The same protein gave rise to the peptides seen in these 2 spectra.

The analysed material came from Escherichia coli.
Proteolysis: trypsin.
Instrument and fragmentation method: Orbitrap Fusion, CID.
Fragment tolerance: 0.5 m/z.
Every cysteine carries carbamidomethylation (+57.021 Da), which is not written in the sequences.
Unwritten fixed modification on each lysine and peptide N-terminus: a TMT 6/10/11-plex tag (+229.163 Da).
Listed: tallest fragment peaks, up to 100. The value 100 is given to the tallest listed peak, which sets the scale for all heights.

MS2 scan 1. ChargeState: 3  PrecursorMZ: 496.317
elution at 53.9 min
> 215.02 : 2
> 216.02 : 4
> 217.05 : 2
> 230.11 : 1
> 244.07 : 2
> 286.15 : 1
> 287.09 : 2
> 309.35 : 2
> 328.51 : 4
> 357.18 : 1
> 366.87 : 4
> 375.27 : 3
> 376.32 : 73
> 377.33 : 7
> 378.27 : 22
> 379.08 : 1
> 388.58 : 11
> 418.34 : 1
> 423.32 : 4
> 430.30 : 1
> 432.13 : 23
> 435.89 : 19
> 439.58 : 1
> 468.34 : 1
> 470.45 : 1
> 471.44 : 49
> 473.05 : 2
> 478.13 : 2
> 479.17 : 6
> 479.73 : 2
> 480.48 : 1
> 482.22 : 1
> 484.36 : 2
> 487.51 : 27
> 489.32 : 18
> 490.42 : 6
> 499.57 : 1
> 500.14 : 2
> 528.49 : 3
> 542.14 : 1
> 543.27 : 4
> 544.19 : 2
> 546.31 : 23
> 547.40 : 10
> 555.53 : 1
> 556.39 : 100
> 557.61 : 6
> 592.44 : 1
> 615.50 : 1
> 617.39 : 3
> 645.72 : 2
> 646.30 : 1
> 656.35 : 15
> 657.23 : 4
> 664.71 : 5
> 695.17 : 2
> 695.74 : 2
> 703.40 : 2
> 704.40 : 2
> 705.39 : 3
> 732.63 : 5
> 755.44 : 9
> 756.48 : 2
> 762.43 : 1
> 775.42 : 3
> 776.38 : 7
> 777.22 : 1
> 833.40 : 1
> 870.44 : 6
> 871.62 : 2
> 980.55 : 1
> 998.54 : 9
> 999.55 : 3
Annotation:
y1 +K 376.32
y2 +L 489.32
y3 +G 546.31
y4 +A 617.39
y4^2 309.35
y5^2 +D 366.87
b3 +DVV 543.27
b4 +L 656.35
b5 +V 755.44
b5^2 378.27
b6 +D 870.44
b6^2 435.89
b7^2 +A 471.44
b8 +G 998.54
b9^2 +L 556.39
y1 iso1 377.33
y2 iso1 490.42
b3 iso1 544.19
y3 iso1 547.40
b4 iso1 657.23
b5 iso1 756.48
b6 iso1 871.62
b8 iso1 999.55
Matches:
- DVVLVDAGLK [very strong]

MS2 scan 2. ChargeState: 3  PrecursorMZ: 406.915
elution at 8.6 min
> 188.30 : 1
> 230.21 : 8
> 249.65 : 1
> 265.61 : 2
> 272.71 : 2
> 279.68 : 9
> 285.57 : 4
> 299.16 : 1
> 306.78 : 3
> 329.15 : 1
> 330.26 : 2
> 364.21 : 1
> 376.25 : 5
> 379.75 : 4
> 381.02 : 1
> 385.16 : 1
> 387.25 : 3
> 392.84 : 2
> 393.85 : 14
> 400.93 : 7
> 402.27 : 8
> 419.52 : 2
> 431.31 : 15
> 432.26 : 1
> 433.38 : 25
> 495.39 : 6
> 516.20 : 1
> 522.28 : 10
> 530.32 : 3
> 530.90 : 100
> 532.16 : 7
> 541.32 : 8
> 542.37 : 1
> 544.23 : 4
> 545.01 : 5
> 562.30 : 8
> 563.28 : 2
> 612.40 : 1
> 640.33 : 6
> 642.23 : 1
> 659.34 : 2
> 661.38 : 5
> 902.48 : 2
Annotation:
y1 +K 376.25
y2 +G 433.38
y3 +E 562.30
y4 +V 661.38
b2 +GD 402.27
b3^2 +R 279.68
b5^2 +VE 393.85
y3-18 544.23
b3-17 541.32
b4-17 640.33
a3 530.32
b3-17 iso1 542.37
y3 iso1 563.28
Matches:
- GDRVEGK [very strong]

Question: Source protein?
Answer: Small ribosomal subunit protein bS1 (rpsA, P0AG69).

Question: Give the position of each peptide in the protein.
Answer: DVVLVDAGLK (34-43), GDRVEGK (364-370).

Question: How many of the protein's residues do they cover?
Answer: 17 out of 557 residues (3%).